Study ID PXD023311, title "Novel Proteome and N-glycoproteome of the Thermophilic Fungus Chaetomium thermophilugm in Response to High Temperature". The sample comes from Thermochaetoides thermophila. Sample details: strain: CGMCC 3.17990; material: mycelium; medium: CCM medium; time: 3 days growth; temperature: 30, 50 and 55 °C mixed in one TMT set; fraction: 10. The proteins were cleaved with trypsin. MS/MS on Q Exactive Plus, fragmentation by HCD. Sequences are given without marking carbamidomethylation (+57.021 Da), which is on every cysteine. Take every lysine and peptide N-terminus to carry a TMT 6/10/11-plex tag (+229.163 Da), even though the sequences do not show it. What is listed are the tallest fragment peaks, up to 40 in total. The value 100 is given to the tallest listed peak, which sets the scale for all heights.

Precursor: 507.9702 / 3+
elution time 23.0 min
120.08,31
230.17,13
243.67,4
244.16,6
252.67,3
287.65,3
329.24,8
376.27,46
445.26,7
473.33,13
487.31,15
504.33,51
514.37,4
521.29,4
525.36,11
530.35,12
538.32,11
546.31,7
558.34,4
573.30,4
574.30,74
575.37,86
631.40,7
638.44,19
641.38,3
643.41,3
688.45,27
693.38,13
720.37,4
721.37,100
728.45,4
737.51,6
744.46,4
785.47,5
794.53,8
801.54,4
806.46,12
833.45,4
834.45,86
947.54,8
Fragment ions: 120.08 -> F immonium; 230.17 -> whole tag; 244.16 -> y2-NH3 2+; 252.67 -> y2 2+; 376.27 -> y1; 445.26 -> b2; 487.31 -> y2-NH3; 504.33 -> y2; 546.31 -> a3; 558.34 -> y3-NH3; 574.30 -> b3; 575.37 -> y3; 688.45 -> y4; 693.38 -> a4; 721.37 -> b4; 801.54 -> y5; 806.46 -> a5; 834.45 -> b5; 947.54 -> b6
Proposed sequence: TNEFLIAQK
Estimated probability: 99%
Modifications: only the fixed ones
Theoretical neutral mass: 1520.8968 Da
Cleavages seen: 7 of 8
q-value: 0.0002
Protein's organism: Chaetomium thermophilum
Observed mass: 1520.889 Da